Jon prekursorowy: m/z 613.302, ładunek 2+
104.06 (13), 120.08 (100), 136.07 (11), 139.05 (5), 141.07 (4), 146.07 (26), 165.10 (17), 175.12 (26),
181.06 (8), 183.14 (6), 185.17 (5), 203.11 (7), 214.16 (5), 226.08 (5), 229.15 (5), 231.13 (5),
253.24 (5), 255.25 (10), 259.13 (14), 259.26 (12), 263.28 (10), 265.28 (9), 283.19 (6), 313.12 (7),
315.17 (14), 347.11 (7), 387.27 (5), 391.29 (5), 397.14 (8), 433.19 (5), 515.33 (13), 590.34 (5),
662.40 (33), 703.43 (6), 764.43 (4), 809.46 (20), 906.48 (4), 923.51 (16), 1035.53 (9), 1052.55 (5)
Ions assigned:
y1 +R 175.12
y3 +LV 387.27
y4 +Q 515.33
y5 +F 662.40
y6 +F 809.46
y7 +N 923.51
y8 +E 1052.55
y7-NH3 906.48
y8-NH3 1035.53
a1 146.07
imm(M) 104.06
imm(F) 120.08
Best candidate: (+42.01)-MENFFQLVR [99%]
Modified residues: acetylation on the N-terminus | Share of listed intensity explained: 56% | Backbone bonds with an ion: 7 of 8 | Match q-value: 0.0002 | Protein match: ATP-dependent (S)-NAD(P)H-hydrate dehydratase (Naxd, A0A8C2M7B4) | Neutral mass: 1224.589 Da | Residues the ladder does not order: L7-V8

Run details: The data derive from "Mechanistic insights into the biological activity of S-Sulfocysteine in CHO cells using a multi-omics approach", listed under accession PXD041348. Origin (species): Cricetulus griseus. Conditions of this sample: run type: fraction series; strain: CHO-K1 GS; material: cells; extract: tryptic peptides, high pH reversed-phase fraction; fraction: fraction 3. The protease used was trypsin. Tandem mass spectra were obtained on timsTOF Pro.